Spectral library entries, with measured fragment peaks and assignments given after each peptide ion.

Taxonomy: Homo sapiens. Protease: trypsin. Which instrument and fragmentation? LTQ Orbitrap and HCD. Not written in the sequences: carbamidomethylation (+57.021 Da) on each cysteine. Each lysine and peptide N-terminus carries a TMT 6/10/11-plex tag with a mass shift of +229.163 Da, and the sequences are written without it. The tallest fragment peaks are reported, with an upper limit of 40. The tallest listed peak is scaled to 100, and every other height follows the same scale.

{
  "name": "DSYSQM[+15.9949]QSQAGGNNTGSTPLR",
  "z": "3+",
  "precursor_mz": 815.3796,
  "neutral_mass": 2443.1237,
  "moz": [101.070, 136.061, 152.056, 171.076, 173.506, 175.119, 189.087, 194.103, 199.072, 216.097, 230.170, 239.095, 244.092, 276.101, 299.061, 312.050, 340.492, 355.069, 359.027, 376.277, 385.255, 427.843, 427.922, 455.726, 479.212, 595.292, 615.204, 630.355, 682.323, 699.345, 731.406, 782.390, 792.373, 806.350, 810.383, 845.444, 957.417, 1016.502, 1073.530, 1144.569],
  "abundance": [15.4, 34.7, 35.8, 15.0, 79.8, 35.7, 12.0, 10.8, 15.6, 32.9, 35.7, 14.5, 13.7, 10.8, 42.5, 11.6, 11.4, 80.4, 16.3, 17.0, 35.3, 12.0, 12.2, 13.8, 17.3, 63.6, 10.7, 35.5, 42.7, 11.6, 19.5, 15.2, 17.2, 12.2, 87.2, 14.2, 39.9, 12.0, 100.0, 63.9],
  "ion": ["imm(Q)", "", "", "ST-H2O internal", "", "y1+", "ST internal", "", "", "SQ internal", "tag ion", "", "", "QM[+15.9949] internal", "", "", "", "", "", "", "y3+", "", "", "", "", "b3+", "", "y6+", "b4+", "", "y7+", "a5+", "b5-H2O+", "", "b5+", "y8+", "b6+", "y10+", "y11+", "y12+"]
}
P(correct): 0.99

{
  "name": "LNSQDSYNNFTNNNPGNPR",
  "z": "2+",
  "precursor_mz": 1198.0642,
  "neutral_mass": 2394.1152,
  "moz": [138.054, 152.056, 168.065, 173.507, 175.118, 186.076, 204.086, 212.138, 230.170, 255.145, 269.123, 272.172, 315.259, 343.254, 369.186, 426.189, 426.217, 457.296, 459.604, 506.233, 516.334, 523.263, 533.234, 540.288, 544.328, 588.284, 672.391, 763.283, 768.374, 787.414, 874.445, 882.416, 983.460, 1037.506, 1151.548, 1181.038, 1189.053, 1189.552, 1265.592, 1609.703],
  "abundance": [29.8, 12.8, 9.8, 100.0, 25.6, 9.7, 40.4, 7.8, 92.5, 30.1, 11.3, 51.2, 34.1, 48.9, 8.5, 12.8, 9.8, 41.2, 7.9, 8.0, 14.0, 24.1, 9.7, 61.7, 22.8, 9.4, 34.7, 9.3, 14.1, 99.8, 24.0, 11.4, 12.0, 14.6, 9.5, 12.7, 10.8, 71.5, 9.3, 11.7],
  "ion": ["", "", "", "", "y1+", "", "", "", "tag ion", "y2-NH3+", "NPG internal", "y2+", "a1+", "b1+", "y3-NH3+", "", "", "b2+", "", "", "a3+", "y5-NH3+", "", "y5+", "b3+", "", "b4+", "", "y7+", "b5+", "b6+", "y8+", "y9+", "b7+", "b8+", "", "precursor-H2O++", "precursor-NH3++", "b9+", ""]
}
P(correct): 0.99

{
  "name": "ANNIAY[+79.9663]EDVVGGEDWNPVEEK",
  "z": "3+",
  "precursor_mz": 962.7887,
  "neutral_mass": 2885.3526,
  "moz": [136.076, 159.092, 169.133, 173.509, 230.170, 245.077, 259.092, 293.113, 302.113, 321.692, 357.210, 359.119, 376.275, 408.139, 415.744, 438.741, 479.177, 505.317, 529.291, 560.776, 614.381, 616.348, 634.360, 642.376, 713.413, 733.429, 801.467, 812.470, 830.481, 876.479, 944.525, 1005.522, 1046.453, 1120.545, 1130.601, 1145.518, 1219.617, 1245.627, 1318.679, 1489.715],
  "abundance": [29.0, 18.0, 8.5, 17.5, 13.0, 11.4, 4.0, 13.7, 3.9, 8.8, 11.4, 3.9, 31.7, 15.0, 7.7, 11.8, 13.1, 24.0, 15.1, 8.2, 4.0, 9.2, 33.6, 34.1, 71.4, 9.7, 6.6, 7.8, 100.0, 16.1, 25.4, 9.5, 11.8, 60.5, 9.1, 6.1, 23.1, 6.7, 13.2, 7.8],
  "ion": ["imm(Y)", "imm(W)", "", "", "tag ion", "ED internal", "EE internal", "", "DW internal", "", "", "GGED internal", "y1+", "", "y5++", "", "", "y2+", "b3+", "", "a4+", "y3-H2O+", "y3+", "b4+", "b5+", "y4+", "", "y5-H2O+", "y5+", "", "y6+", "", "", "", "y7+", "", "", "y8+", "", ""]
}
P(correct): 0.99

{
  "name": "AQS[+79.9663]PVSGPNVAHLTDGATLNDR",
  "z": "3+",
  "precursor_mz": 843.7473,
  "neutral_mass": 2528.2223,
  "moz": [110.071, 175.119, 209.103, 212.103, 230.170, 251.150, 269.124, 301.207, 333.710, 356.156, 376.276, 429.265, 457.150, 498.287, 606.801, 607.303, 623.803, 679.370, 694.409, 721.406, 745.435, 746.377, 781.439, 792.386, 805.419, 811.088, 811.423, 817.090, 838.466, 861.405, 918.424, 962.453, 967.491, 1049.556, 1075.536, 1148.643, 1212.596, 1219.660, 1283.635, 1317.643],
  "abundance": [56.8, 42.2, 10.1, 22.4, 20.0, 20.0, 12.2, 18.4, 12.1, 13.3, 13.7, 17.5, 13.7, 86.0, 18.1, 18.7, 13.1, 9.7, 22.6, 10.4, 45.5, 82.7, 12.5, 37.3, 15.6, 17.0, 31.9, 11.2, 19.1, 52.0, 15.7, 100.0, 13.2, 13.1, 69.6, 9.9, 40.9, 18.9, 25.6, 15.3],
  "ion": ["imm(H)", "y1+", "AH internal", "PN internal", "tag ion", "HL internal", "GPN internal", "b1+", "", "SGPN internal", "", "b2+", "", "b3-H3PO4+", "y11++", "y11++ iso1", "", "", "b5-H3PO4+", "", "", "y7+", "b6-H3PO4+", "b5+", "", "precursor-H3PO4+++", "precursor-H3PO4+++ iso1", "", "b7-H3PO4+", "y8+", "b7-H2O+", "y9+", "y19++", "b9-H3PO4+", "y10+", "", "y11+", "b11-H3PO4+", "y12+", "b11+"]
}
P(correct): 0.99

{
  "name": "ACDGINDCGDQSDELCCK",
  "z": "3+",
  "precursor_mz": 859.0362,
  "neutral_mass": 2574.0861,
  "moz": [133.043, 226.082, 230.077, 230.170, 244.093, 245.077, 301.207, 333.086, 348.672, 350.686, 355.124, 376.275, 461.238, 488.223, 489.359, 536.306, 576.265, 598.210, 633.286, 660.424, 688.418, 696.336, 718.374, 745.932, 746.369, 746.435, 761.472, 802.470, 809.419, 809.895, 810.408, 920.451, 924.518, 938.465, 975.439, 1053.487, 1135.471, 1140.523, 1192.485, 1307.515],
  "abundance": [9.9, 13.1, 6.6, 38.9, 13.3, 9.3, 8.4, 12.8, 10.1, 6.8, 9.4, 67.2, 8.3, 7.0, 8.4, 69.8, 36.3, 12.5, 42.9, 17.0, 12.5, 100.0, 24.6, 8.8, 67.9, 9.8, 15.5, 6.7, 38.5, 17.2, 27.7, 9.9, 8.8, 19.0, 44.4, 25.3, 14.5, 23.7, 8.9, 16.7],
  "ion": ["imm(C(cam))", "", "ND internal", "tag ion", "DQ internal", "DE internal", "b1+", "CDG internal", "y3++", "", "", "y1+", "b2+", "", "", "y2+", "b3+", "", "b4+", "", "", "y3+", "a5+", "", "b5+", "", "", "", "y4+", "", "", "y5-H2O+", "", "y5+", "b7+", "y6+", "b8+", "y7+", "b9+", "b10+"]
}
P(correct): 0.99

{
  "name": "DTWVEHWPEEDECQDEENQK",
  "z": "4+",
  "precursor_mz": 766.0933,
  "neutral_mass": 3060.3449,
  "moz": [102.055, 110.071, 133.043, 159.092, 173.505, 226.082, 227.102, 230.170, 244.093, 245.077, 313.244, 356.145, 376.275, 471.170, 485.254, 487.307, 499.250, 504.334, 592.289, 600.214, 601.350, 618.375, 632.323, 640.816, 705.337, 730.394, 731.392, 747.419, 769.859, 827.371, 859.436, 860.434, 876.461, 877.898, 891.893, 991.491, 997.492, 1093.951, 1155.579, 1183.571],
  "abundance": [19.1, 19.1, 21.6, 16.9, 20.6, 12.6, 12.3, 33.8, 14.2, 21.4, 13.7, 13.3, 100.0, 27.8, 11.7, 22.7, 56.7, 44.2, 33.6, 17.4, 17.5, 64.6, 17.2, 14.1, 28.8, 18.8, 27.0, 26.5, 25.2, 54.8, 13.5, 64.8, 12.7, 13.5, 49.2, 12.0, 68.0, 15.3, 13.7, 38.7],
  "ion": ["imm(E)", "imm(H)", "imm(C(cam))", "imm(W)", "", "", "PE internal", "tag ion", "QD internal", "ED internal", "", "PEE internal", "y1+", "PEED internal", "", "y2-NH3+", "b6++", "y2+", "b7++", "PEEDE internal", "y3-NH3+", "y3+", "b3+", "b8++", "b9++", "y4-NH3+", "b4+", "y4+", "b10++", "b11++", "y5-NH3+", "b5+", "y5+", "", "b12++", "y6+", "b6+", "", "a7+", "b7+"]
}
P(correct): 0.99